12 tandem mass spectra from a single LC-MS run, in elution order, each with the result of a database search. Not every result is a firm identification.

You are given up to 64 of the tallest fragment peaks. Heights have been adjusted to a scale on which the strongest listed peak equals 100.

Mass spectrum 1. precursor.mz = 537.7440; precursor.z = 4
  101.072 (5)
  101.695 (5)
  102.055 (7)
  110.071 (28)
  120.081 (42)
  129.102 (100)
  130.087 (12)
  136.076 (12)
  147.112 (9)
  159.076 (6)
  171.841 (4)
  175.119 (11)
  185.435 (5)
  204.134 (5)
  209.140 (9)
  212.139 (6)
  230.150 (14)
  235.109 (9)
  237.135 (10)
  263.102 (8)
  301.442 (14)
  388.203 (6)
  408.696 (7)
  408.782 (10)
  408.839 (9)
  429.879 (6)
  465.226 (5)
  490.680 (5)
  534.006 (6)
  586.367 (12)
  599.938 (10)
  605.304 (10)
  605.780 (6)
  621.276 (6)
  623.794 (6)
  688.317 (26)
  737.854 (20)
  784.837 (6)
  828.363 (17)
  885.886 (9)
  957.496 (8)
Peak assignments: 147.11 is y1 | 586.37 is y5 | 957.50 is y9 | 605.30 is y11++ | 784.84 is y14++ | 828.36 is y15++ | 885.89 is y16++ | 230.15 is b2 | 129.10 is y1-H2O | 130.09 is y1-NH3 | 212.14 is b2-H2O | 102.06 is E immonium | 110.07 is H immonium | 120.08 is F immonium
First choice: TKFDSDDEHDENGASRPVK selected as M+1
Estimated probability: 0.90
Next best: n/a
Mods: none | Intensity explained: 55%

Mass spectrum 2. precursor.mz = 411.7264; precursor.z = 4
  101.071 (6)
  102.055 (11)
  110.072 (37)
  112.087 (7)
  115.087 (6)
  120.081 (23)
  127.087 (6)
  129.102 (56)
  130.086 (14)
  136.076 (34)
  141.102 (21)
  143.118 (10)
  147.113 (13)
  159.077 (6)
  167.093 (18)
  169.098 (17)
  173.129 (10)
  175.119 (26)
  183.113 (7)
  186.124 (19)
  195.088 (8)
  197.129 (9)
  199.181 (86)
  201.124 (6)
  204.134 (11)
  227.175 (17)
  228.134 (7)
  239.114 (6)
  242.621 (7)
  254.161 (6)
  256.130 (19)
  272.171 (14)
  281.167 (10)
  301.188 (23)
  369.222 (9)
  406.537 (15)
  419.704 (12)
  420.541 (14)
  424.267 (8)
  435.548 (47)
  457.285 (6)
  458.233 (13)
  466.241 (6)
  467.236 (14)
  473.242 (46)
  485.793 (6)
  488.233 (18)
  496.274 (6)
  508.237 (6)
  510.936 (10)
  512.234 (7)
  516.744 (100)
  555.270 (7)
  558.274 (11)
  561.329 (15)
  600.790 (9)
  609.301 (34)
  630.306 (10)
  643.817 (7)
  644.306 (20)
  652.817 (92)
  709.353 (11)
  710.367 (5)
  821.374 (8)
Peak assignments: 175.12 is y1 | 272.17 is y2 | 419.70 is y6++ | 488.23 is y7++ | 516.74 is y8++ | 609.30 is y9++ | 406.54 is y9+++ | 652.82 is y10++ | 435.55 is y10+++ | 709.35 is y11++ | 473.24 is y11+++ | 510.94 is y12+++ | 227.18 is b2 | 254.16 is y2-H2O | 821.37 is y6-NH3 | 600.79 is y9-NH3++ | 643.82 is y10-H2O++ | 644.31 is y10-NH3++ | 199.18 is a2 | 167.09 is int GH-CO | 173.13 is int LS-CO | 183.11 is int LS-H2O | 195.09 is int GH | 201.12 is int LS | 467.24 is int SK[Carbamidomethyl]GH | 110.07 is H immonium | 112.09 is R-NH3 immonium | 136.08 is Y immonium
First choice: LLLSK[Carbamidomethyl]GHSC[Carbamidomethyl]YRPR
Estimated probability: 0.70
Next best: LLLSKGH[Carbamidomethyl]SC[Carbamidomethyl]YRPR [0.05]; another sequence or form [0.25]
The site of the modification is ambiguous.

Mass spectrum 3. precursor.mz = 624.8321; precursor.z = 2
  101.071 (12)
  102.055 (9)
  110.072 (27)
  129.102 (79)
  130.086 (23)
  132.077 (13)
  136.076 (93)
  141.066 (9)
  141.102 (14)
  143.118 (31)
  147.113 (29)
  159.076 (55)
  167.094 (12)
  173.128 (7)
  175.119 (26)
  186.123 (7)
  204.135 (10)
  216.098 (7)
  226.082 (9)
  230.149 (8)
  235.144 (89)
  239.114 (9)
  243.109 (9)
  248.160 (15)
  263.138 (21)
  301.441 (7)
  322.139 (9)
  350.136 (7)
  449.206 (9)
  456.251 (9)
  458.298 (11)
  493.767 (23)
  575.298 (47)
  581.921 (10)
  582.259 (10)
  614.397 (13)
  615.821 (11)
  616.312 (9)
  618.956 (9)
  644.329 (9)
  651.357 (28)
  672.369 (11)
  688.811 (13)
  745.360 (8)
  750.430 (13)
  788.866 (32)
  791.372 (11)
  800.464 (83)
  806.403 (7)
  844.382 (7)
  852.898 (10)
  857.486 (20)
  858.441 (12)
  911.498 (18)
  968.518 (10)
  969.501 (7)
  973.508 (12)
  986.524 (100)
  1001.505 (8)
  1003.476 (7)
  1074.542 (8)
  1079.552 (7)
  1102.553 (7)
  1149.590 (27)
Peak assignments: 147.11 is y1 | 248.16 is y2 | 458.30 is y4 | 614.40 is y5 | 800.46 is y7 | 986.52 is y8 | 493.77 is y8++ | 1149.59 is y9 | 575.30 is y9++ | 263.14 is b2 | 449.21 is b3 | 791.37 is b6 | 1001.51 is b8 | 1102.55 is b9 | 129.10 is y1-H2O | 130.09 is y1-NH3 | 230.15 is y2-H2O | 968.52 is y8-H2O | 969.50 is y8-NH3 | 235.14 is a2 | 973.51 is a8 | 322.14 is int YE[Carbamidomethyl]-CO | 350.14 is int YE[Carbamidomethyl] | 102.06 is E immonium | 136.08 is Y immonium
First choice: VYE[Carbamidomethyl]GERPLTK
Estimated probability: 0.55
Next best: VYEGE[Carbamidomethyl]RPLTK [0.20]; another sequence or form [0.25]
The site of the modification is ambiguous.

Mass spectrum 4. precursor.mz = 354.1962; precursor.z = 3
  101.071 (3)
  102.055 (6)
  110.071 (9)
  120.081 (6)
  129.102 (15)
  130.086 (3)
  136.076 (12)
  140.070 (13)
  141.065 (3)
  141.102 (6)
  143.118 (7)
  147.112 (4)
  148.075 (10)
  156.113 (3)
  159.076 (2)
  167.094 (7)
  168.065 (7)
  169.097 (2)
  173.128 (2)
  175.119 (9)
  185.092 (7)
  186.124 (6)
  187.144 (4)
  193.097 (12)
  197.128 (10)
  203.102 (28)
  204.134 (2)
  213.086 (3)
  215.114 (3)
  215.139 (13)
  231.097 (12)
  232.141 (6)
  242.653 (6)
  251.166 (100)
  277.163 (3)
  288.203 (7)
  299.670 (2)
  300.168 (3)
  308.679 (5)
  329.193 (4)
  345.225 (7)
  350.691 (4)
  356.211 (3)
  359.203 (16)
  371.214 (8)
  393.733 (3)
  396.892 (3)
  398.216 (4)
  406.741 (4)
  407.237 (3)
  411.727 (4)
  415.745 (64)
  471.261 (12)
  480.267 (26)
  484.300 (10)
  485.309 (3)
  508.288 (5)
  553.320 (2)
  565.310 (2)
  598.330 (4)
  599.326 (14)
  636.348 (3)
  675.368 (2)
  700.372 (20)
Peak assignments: none
First choice: no reliable match

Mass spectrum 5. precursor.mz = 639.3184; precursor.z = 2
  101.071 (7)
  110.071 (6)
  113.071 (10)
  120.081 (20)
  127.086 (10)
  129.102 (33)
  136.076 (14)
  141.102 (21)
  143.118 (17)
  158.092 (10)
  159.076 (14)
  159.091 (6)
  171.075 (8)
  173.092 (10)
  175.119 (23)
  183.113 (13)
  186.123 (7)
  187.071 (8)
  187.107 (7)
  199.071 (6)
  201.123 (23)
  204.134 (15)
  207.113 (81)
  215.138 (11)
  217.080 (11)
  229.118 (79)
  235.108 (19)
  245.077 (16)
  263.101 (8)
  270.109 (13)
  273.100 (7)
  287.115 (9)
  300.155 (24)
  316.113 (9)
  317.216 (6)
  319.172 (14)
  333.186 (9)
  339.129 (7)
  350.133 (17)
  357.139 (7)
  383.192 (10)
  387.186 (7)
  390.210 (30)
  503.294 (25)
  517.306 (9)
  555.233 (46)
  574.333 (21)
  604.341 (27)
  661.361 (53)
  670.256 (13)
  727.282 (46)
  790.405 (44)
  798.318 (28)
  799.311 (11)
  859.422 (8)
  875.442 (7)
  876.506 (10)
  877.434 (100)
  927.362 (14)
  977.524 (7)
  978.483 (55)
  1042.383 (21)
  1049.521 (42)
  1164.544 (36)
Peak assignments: none
First choice: not identified

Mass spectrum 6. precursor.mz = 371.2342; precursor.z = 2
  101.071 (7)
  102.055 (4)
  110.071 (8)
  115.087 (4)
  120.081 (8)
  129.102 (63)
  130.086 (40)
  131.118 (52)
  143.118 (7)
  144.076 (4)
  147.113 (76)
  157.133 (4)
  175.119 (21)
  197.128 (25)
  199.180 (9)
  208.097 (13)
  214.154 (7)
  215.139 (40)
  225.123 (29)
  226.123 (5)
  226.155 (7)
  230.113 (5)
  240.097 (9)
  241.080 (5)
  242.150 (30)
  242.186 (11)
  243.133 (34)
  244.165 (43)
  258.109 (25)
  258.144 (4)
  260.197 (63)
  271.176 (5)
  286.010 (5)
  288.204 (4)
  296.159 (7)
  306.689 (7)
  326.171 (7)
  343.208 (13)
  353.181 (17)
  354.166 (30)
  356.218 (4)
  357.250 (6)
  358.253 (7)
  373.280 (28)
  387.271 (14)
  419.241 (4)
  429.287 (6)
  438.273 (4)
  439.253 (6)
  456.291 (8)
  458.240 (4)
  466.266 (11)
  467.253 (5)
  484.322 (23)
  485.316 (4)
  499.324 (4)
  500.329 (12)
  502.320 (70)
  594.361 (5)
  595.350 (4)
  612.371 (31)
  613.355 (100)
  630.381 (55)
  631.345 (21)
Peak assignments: 147.11 is y1 | 260.20 is y2 | 357.25 is y3 | 612.37 is y6 | 306.69 is y6++ | 226.16 is b2 | 594.36 is b6 | 129.10 is y1-H2O | 130.09 is y1-NH3 | 242.19 is y2-H2O | 595.35 is y6-NH3 | 296.16 is b3-NH3 | 353.18 is int PSAP | 466.27 is int PSAPL
First choice: KPSAPLK selected as M+1
Estimated probability: 0.90
Next best: n/a
Mods: none | Intensity explained: 29%

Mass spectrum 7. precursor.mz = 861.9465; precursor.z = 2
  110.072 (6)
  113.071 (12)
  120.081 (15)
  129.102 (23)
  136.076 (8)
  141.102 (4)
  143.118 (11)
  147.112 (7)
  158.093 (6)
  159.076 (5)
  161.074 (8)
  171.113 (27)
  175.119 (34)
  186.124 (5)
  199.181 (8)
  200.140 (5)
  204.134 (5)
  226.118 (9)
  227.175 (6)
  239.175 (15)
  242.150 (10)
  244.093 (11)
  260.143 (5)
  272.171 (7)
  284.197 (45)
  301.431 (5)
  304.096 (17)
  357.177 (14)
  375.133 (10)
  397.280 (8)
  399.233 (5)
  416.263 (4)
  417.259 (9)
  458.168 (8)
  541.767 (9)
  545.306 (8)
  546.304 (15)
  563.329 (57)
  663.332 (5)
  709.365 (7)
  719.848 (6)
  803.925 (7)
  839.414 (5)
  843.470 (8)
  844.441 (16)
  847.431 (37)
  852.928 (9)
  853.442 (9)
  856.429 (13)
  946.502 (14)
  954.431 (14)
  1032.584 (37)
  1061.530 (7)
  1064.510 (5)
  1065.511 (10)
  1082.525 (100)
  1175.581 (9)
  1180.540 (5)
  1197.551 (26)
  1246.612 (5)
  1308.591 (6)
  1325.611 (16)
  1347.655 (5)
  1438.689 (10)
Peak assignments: 147.11 is y1 | 417.26 is y3 | 546.30 is y4 | 709.37 is y5 | 856.43 is y6 | 1082.53 is y8 | 541.77 is y8++ | 1197.55 is y9 | 1325.61 is y10 | 1438.69 is y11 | 719.85 is y11++ | 171.11 is b2 | 284.20 is b3 | 397.28 is b4 | 129.10 is y1-H2O | 1064.51 is y8-H2O | 1065.51 is y8-NH3 | 1308.59 is y10-NH3 | 143.12 is a2 | 852.93 is parent-NH3++ | 199.18 is int IL-CO | 227.18 is int IL | 242.15 is int LQ | 244.09 is int QD | 357.18 is int LQD | 120.08 is F immonium | 136.08 is Y immonium
First choice: VAILQDPEFYENRK selected as M+1
Estimated probability: 0.99
Next best: n/a
Mods: none | Intensity explained: 51%

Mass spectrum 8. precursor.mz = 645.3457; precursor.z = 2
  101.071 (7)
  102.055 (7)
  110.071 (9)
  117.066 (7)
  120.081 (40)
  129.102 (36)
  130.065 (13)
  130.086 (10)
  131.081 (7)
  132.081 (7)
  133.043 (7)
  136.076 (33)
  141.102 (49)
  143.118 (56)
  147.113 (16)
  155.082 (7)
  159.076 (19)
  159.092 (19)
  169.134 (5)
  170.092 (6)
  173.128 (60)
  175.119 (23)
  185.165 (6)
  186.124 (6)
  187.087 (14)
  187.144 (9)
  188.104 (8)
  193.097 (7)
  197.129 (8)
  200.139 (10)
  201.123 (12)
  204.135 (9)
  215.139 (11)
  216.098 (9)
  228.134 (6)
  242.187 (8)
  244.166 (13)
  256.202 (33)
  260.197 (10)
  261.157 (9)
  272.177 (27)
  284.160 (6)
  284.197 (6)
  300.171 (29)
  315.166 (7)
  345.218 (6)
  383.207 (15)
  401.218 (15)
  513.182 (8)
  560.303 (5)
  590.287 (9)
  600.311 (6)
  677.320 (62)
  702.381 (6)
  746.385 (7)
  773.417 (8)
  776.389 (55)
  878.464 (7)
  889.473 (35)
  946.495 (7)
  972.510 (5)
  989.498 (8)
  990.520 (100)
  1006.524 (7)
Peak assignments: 175.12 is y1 | 590.29 is y4 | 677.32 is y5 | 776.39 is y6 | 889.47 is y7 | 990.52 is y8 | 300.17 is b2 | 401.22 is b3 | 972.51 is y8-H2O | 383.21 is b3-H2O | 272.18 is a2 | 101.07 is Q immonium | 159.09 is W immonium
First choice: LWTLVSE[Carbamidomethyl]QTR
Estimated probability: 0.70
Next best: another sequence or form [0.30]

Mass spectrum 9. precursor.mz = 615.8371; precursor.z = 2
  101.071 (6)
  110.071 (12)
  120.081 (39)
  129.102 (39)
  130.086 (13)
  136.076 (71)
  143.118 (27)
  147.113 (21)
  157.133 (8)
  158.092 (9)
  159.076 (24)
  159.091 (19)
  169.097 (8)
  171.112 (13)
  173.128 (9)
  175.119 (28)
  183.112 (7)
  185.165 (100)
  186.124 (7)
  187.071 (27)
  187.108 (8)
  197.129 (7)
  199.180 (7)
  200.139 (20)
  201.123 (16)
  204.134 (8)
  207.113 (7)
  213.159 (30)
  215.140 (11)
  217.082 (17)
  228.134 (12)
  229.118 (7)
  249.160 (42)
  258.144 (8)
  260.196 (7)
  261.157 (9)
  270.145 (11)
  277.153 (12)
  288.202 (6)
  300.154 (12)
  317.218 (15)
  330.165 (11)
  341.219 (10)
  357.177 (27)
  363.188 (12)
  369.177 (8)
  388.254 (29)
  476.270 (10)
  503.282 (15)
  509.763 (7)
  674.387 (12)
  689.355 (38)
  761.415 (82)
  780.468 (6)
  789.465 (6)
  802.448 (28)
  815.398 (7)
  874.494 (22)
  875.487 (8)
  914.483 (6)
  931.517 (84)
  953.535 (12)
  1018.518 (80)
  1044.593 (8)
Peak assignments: 147.11 is y1 | 260.20 is y2 | 317.22 is y3 | 388.25 is y4 | 503.28 is y5 | 689.36 is y6 | 802.45 is y7 | 1018.52 is y9 | 509.76 is y9++ | 213.16 is b2 | 129.10 is y1-H2O | 130.09 is y1-NH3 | 185.17 is a2 | 330.17 is int SEL | 357.18 is int DAGI | 159.09 is W immonium
First choice: LVSELWDAGIK
Estimated probability: 0.85
Next best: another sequence or form [0.15]
Mods: none | Intensity explained: 37%

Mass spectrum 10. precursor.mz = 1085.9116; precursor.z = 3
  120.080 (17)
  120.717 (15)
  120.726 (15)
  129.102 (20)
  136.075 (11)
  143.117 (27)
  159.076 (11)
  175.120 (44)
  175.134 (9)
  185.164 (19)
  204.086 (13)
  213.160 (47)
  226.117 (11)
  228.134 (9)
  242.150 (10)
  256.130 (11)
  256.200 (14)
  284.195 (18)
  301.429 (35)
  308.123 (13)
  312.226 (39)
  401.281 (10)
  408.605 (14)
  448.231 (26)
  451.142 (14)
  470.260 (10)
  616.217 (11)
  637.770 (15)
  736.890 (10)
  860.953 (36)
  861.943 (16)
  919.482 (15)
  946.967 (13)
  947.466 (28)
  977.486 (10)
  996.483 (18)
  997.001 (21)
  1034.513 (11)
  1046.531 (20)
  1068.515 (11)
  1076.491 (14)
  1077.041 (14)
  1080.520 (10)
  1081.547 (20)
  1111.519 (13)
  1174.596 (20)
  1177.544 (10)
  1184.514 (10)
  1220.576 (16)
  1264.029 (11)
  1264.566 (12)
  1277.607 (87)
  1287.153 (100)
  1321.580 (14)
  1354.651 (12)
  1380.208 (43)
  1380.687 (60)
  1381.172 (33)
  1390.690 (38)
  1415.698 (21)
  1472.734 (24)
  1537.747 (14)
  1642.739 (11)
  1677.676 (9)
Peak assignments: 175.12 is y1 | 736.89 is y13++ | 860.95 is y15++ | 946.97 is y17++ | 1081.55 is y20++ | 1174.60 is y21++ | 1287.15 is y23++ | 1380.21 is y25++ | 1415.70 is y26++ | 213.16 is b2 | 312.23 is b3 | 185.16 is a2 | 242.15 is int LAG | 284.20 is int VLA | 120.08 is F immonium | 947.47 is y17++ iso1
First choice: VLVLAGEPQWAVVGDTFPVGC[Carbamidomethyl]RPQASVVFR selected as M+1
Estimated probability: 0.90
Next best: n/a
Mods: carbamidomethylation on C21 | Intensity explained: 36%

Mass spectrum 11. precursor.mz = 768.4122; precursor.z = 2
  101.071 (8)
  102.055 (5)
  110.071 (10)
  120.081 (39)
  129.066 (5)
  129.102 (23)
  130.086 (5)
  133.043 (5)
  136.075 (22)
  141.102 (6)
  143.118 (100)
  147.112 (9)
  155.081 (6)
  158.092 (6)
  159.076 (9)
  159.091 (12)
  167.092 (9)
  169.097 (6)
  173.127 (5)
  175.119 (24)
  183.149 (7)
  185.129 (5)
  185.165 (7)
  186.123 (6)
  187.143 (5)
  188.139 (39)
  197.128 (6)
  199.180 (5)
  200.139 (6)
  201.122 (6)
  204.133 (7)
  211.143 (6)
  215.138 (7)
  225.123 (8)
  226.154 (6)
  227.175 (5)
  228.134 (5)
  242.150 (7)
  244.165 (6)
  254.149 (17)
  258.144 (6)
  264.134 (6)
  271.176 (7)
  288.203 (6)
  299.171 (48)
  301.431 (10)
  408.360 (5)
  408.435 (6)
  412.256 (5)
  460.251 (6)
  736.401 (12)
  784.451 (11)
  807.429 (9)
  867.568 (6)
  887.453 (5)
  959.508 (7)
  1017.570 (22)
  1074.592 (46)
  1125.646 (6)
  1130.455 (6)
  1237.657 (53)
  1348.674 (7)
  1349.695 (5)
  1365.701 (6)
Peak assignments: 175.12 is y1 | 460.25 is y4 | 736.40 is y6 | 807.43 is y7 | 1017.57 is y9 | 1074.59 is y10 | 1237.66 is y11 | 299.17 is b2 | 158.09 is y1-NH3 | 143.12 is a1 | 271.18 is a2 | 155.08 is int GP | 183.15 is int PL-CO | 185.13 is int LA | 199.18 is int IL-CO | 211.14 is int PL | 227.18 is int IL | 101.07 is Q immonium | 136.08 is Y immonium
First choice: [Carbamidomethyl]-LQYGPLAYILGDR
Estimated probability: 0.70
Next best: another sequence or form [0.30]

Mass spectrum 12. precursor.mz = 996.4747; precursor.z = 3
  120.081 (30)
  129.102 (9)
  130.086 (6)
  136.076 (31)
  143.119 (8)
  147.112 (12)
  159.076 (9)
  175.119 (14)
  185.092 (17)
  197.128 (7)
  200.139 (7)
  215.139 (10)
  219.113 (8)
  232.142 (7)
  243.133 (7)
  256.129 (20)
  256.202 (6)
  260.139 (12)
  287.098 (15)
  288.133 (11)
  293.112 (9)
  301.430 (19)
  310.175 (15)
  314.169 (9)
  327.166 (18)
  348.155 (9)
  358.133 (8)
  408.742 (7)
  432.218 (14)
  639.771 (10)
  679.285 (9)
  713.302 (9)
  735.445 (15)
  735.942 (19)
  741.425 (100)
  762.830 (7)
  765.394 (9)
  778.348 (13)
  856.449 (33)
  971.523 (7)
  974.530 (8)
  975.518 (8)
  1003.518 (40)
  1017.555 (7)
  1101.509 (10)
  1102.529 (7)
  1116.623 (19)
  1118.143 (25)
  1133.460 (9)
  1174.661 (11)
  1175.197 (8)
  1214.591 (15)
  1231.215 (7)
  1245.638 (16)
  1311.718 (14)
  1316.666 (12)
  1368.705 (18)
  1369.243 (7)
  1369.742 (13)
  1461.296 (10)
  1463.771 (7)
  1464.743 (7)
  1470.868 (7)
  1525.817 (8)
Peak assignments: none
First choice: no confident match

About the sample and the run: The sample was sourced from Equus caballus. Conditions of this sample: material: embryo (conceptus). The proteins had been digested by trypsin. Instrument: Q Exactive HF, HCD.